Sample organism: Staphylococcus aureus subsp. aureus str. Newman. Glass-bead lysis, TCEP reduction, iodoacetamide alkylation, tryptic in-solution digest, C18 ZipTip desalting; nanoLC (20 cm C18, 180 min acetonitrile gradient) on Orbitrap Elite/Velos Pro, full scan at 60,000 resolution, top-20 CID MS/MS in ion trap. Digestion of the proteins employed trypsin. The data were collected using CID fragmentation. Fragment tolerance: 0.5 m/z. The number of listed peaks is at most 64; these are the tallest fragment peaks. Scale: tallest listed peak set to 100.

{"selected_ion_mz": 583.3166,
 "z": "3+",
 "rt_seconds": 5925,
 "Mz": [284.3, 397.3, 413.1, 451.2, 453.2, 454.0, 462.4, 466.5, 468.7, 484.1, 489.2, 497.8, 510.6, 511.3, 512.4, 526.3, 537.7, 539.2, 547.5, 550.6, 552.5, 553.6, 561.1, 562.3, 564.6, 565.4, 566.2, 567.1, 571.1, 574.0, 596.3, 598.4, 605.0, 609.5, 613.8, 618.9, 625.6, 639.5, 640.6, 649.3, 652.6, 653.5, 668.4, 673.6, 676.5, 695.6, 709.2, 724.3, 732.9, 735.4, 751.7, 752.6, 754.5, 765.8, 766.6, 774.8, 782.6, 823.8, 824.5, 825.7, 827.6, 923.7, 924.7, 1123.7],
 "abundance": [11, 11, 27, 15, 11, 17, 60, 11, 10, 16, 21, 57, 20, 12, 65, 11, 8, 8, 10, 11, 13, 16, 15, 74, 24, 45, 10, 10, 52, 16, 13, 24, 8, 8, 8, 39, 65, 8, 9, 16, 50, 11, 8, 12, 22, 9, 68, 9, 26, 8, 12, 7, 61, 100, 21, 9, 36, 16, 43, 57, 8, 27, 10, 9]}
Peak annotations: 284.3 y2 +VR(+10), 397.3 y3 +L, 512.4 y4 +D, 625.6 y5 +L, 754.5 y6 +E, 825.7 y7 +A, 451.2 b4, 598.4 b5 +F, 695.6 b6 +P, 824.5 b7 +E, 923.7 b8 +V, 462.4 b8++, 497.8 b9++ +A, 1123.7 b10 +E, 562.3 b10++, 618.9 b11++ +L, 676.5 b12++ +D, 732.9 b13++ +L, 782.6 b14++ +V, 640.6 y11-H2O++, 553.6 b10-H2O++
Candidates:
1) NK(+8)AEFPEVAELDLVR(+10), probability 99%
Chemical formula: C65[13C]12H124N14[15N]6O25 | Monoisotopic mass: 1746.9271 Da | Precursor error: +0.5 ppm | Explained intensity: 48% | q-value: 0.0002 | Protein match: Probable glycine dehydrogenase (decarboxylating) subunit 2 (gcvPB, A6QH79) | Protein positions: 44-58 | Neutral mass: 1746.928 Da | Order not fixed by the main ion series: N1-E4